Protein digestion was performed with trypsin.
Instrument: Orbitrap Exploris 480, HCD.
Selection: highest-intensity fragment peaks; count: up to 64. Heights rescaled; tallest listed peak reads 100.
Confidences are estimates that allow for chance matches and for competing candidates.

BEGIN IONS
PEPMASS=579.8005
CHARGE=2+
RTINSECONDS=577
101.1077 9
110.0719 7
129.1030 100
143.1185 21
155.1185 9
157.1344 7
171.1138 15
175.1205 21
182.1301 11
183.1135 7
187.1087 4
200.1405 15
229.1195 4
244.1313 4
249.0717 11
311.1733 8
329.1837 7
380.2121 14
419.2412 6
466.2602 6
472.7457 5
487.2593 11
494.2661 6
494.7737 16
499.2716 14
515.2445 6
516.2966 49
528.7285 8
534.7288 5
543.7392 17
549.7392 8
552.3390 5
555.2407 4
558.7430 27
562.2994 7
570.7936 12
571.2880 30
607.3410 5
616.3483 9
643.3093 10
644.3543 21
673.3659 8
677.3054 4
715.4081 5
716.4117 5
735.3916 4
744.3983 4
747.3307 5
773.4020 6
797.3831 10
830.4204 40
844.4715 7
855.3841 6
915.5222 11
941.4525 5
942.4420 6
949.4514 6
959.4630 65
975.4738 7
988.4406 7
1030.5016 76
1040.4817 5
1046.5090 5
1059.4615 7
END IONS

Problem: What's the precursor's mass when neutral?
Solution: The expression (m/z − 1.00728) × 2 evaluates to 1157.586 Da.

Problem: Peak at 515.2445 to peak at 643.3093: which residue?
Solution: Spacing 128.0648 -> glutamine (Q), residue mass 128.0586.

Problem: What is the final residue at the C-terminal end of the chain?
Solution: Arginine, R.

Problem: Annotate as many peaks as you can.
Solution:
* 175.1205 = y1 +R
* 419.2412 = y3 +PF
* 516.2966 = y4 +P
* 644.3543 = y5 +Q
* 773.4020 = y6 +E
* 830.4204 = y7 +G
* 959.4630 = y8 +E
* 1030.5016 = y9 +A
* 200.1405 = b2 +KA
* 329.1837 = b3 +E
* 515.2445 = b5 +GE
* 643.3093 = b6 +Q
* 499.2716 = y4-NH3
* 941.4525 = y8-H2O
* 942.4420 = y8-NH3
* 182.1301 = b2-H2O
* 183.1135 = b2-NH3
* 311.1733 = b3-H2O
* 101.1077 = a1
* 570.7936 = parent-H2O²⁺
* 571.2880 = parent-NH3²⁺

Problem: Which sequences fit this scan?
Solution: KAEGEQPPFR (prob. 0.99)